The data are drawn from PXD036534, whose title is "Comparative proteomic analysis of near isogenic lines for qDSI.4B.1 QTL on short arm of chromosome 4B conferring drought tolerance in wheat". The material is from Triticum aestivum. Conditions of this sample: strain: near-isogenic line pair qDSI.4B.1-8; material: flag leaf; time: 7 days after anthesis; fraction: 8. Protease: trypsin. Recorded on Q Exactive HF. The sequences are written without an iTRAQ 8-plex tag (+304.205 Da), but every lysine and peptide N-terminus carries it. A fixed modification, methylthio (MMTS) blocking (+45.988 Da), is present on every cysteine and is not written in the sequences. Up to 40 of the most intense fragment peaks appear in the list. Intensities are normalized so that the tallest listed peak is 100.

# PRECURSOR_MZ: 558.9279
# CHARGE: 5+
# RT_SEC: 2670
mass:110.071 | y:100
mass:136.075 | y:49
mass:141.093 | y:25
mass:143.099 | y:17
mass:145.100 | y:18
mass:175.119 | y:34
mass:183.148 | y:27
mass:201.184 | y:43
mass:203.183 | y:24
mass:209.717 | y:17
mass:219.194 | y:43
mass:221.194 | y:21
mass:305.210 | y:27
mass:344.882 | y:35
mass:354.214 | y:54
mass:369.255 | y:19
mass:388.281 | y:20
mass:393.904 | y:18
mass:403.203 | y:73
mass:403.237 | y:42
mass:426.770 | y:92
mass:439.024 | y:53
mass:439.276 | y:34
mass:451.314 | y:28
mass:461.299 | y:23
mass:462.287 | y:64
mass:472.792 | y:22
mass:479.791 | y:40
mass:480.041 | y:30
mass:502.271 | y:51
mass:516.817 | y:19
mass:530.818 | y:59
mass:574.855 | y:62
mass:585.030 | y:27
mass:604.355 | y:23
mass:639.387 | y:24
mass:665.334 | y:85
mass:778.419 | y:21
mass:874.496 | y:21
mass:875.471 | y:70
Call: KDAHFLKYPIYVGGNR (very strong, 99%)
PTMs: only the fixed ones; Formula: C109[13C]21H204N33[15N]3O31; Monoisotopic mass: 2789.6109 Da; Matched intensity: 59%; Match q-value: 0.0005; Precursor neutral mass: 2789.603 Da; Order taken from the database: L6-K7, G13-N15
Identified fragments: 110.071: immonium H; 136.075: immonium Y; 175.119: y1; 305.210: whole tag; 354.214: b4^3+; 369.255: b1^2+; 403.203: y4; 403.237: b5^3+; 426.770: b2^2+; 462.287: b3^2+; 502.271: y5; 530.818: b4^2+; 585.030: b7^3+; 604.355: b5^2+; 639.387: b8^3+; 665.334: y6; 778.419: y7; 875.471: y8